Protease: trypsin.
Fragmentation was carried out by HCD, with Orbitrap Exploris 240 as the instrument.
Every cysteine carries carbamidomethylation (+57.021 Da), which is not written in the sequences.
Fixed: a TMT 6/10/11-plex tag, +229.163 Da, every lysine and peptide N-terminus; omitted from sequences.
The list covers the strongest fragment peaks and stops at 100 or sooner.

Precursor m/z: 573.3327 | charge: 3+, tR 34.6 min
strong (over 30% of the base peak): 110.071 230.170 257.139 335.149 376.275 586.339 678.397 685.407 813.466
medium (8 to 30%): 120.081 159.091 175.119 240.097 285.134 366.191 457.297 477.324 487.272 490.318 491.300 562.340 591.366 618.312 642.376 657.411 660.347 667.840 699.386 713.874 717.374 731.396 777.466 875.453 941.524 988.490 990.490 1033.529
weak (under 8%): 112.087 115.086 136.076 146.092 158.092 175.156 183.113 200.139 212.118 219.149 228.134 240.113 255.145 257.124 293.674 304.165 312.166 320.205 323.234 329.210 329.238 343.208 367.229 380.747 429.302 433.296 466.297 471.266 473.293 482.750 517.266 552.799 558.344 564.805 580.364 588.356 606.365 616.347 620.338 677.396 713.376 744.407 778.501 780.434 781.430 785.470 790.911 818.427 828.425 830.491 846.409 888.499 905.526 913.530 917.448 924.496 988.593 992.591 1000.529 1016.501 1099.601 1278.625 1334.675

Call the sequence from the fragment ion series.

The uncharged mass of the precursor at m/z 573.3327 (3+) is 1716.976 Da.

Start at 19.018 (water plus a proton) and follow the y series from the C-terminus:
y1 376.275: +357.257 = K(+229.16)
y2 490.318: +114.043 = N
y3 591.366: +101.048 = T
y4 678.397: +87.031 = S
y5 777.466: +99.069 = V
y6 905.526: +128.060 = Q
From: last y ion; to: whole peptide (MH+); difference: 812.46 = a gap, not read here

b series | from N-terminus | start H+ (1.007):
b1 329.238: +328.231 = V with the terminal +229.16
b2 457.297: +128.059 = Q
b3 586.339: +129.042 = E
b4 685.407: +99.068 = V
b5 813.466: +128.059 = Q
b6 941.524: +128.058 = Q

Peptide match VQEVQQVSTNK; calc. mass 1716.978 Da.

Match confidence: 0.99
Annotation:
m/z 586.339: b3
m/z 678.397: y4
m/z 230.170: whole tag
m/z 685.407: b4
m/z 376.275: y1
m/z 813.466: b5
m/z 591.366: y3
m/z 490.318: y2
m/z 941.524: b6
m/z 457.297: b2
m/z 777.466: y5
m/z 657.411: a4
m/z 329.238: b1
m/z 558.344: a3
m/z 888.499: y6-NH3
m/z 473.293: y2-NH3
m/z 913.530: a6
m/z 785.470: a5
m/z 924.496: b6-NH3
m/z 429.302: a2
m/z 905.526: y6